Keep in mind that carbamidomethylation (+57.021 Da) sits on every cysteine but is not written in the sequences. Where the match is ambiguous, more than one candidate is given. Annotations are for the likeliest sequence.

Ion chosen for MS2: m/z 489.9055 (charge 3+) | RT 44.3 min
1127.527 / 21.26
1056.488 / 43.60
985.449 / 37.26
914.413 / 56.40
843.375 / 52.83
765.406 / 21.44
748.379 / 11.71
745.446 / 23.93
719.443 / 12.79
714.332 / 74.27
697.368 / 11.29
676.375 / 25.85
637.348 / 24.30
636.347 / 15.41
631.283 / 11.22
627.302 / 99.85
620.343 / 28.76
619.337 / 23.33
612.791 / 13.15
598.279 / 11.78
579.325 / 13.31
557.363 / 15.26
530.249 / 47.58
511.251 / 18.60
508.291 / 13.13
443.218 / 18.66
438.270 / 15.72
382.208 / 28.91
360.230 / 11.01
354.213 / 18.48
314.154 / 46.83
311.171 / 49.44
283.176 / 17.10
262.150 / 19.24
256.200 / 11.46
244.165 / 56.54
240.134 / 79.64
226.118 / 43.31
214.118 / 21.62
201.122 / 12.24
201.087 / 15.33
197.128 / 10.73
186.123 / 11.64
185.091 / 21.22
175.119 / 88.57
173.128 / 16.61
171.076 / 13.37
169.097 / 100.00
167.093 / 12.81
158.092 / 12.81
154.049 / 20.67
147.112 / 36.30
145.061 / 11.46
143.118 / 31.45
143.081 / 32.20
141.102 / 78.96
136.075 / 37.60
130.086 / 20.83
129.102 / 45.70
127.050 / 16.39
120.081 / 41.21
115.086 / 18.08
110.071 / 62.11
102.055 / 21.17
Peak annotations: 102.06 = E immonium | 110.07 = H immonium | 127.05 = b2-H2O | 145.06 = b2 | 158.09 = y1-NH3 | 175.12 = y1 | 214.12 = AAA internal | 226.12 = b3-H2O | 240.13 = PAA internal | 311.17 = PAAA internal | 314.15 = y5^2+ | 382.21 = PAAAA internal | 443.22 = y3 | 511.25 = PAAAAE internal | 530.25 = y4 | 612.79 = y12^2+ | 627.30 = y5 | 714.33 = y6 | 843.38 = y7 | 914.41 = y8 | 985.45 = y9 | 1056.49 = y10 | 1127.53 = y11
Ranking:
  GSVPAAAAESPSMHR	very high
PTMs: none | Molecular formula: C60H98N20O21S | Calculated monoisotopic mass: 1466.6936 Da | Precursor error: +0.7 ppm | Bonds covered: 12 of 14 | From protein: Protein piccolo (Pclo, Q9QYX7) | Neutral mass: 1466.695 Da | Stretches of unproven order: G1-S2, M13-H14

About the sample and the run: Sample origin: Mus musculus. The peptides come from proteins digested with trypsin. Spectra were acquired by HCD fragmentation; the instrument was Q Exactive Plus.